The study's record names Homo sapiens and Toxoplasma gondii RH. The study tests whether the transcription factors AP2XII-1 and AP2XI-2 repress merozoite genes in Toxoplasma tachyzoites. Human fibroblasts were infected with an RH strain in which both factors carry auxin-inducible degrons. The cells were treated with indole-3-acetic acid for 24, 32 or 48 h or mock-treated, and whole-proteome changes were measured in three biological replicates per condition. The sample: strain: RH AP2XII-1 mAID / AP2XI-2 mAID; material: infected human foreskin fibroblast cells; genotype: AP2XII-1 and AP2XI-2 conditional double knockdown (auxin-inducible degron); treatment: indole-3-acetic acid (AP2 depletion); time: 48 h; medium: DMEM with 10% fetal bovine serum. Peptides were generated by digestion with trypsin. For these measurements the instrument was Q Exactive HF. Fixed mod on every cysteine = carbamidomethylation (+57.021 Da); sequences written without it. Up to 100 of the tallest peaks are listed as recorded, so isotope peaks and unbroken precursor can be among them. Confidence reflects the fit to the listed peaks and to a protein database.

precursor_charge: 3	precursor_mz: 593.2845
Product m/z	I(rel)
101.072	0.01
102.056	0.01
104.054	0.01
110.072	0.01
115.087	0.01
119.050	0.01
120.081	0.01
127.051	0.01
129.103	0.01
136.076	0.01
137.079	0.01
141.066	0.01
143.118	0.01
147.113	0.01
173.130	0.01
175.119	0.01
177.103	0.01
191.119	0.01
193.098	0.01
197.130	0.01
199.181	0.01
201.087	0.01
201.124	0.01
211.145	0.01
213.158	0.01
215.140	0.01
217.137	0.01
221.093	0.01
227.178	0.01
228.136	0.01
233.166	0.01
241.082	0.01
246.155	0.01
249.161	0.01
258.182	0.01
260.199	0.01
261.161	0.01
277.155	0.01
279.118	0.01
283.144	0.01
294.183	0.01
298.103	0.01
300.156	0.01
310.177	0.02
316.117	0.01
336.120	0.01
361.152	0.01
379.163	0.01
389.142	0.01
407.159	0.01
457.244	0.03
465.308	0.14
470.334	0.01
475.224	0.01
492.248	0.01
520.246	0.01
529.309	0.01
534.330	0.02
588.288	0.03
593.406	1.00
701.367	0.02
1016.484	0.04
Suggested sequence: ADGYILEGEELMFYK
ID confidence: high, 99%
PTMs: none | Theoretical neutral mass: 1776.8280 Da | Mass error: +2.0 ppm | Backbone bonds with an ion: 8 of 14 | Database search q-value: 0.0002 | Protein: 40S ribosomal protein S8 (BN1205_006420, B6KGK3) | Position in protein: 182-196 | Organism: Toxoplasma gondii | Neutral mass: 1776.832 Da
What each peak is: 102.056 [Imm-E]; 104.054 [Imm-M]; 120.081 [Imm-F]; 129.103 [y1-H2O]; 136.076 [Imm-Y]; 137.079 [Imm-Y isotope]; 147.113 [y1]; 298.103 [int(EGE-H2O)]; 300.156 [int(LEG)]; 310.177 [y2]; 316.117 [int(EGE)]; 336.120 [int(DGY)]; 379.163 [a4]; 389.142 [b4-H2O]; 407.159 [b4]; 457.244 [y3]; 492.248 [a5]; 520.246 [b5]; 588.288 [y4]; 701.367 [y5]; 1016.484 [y8]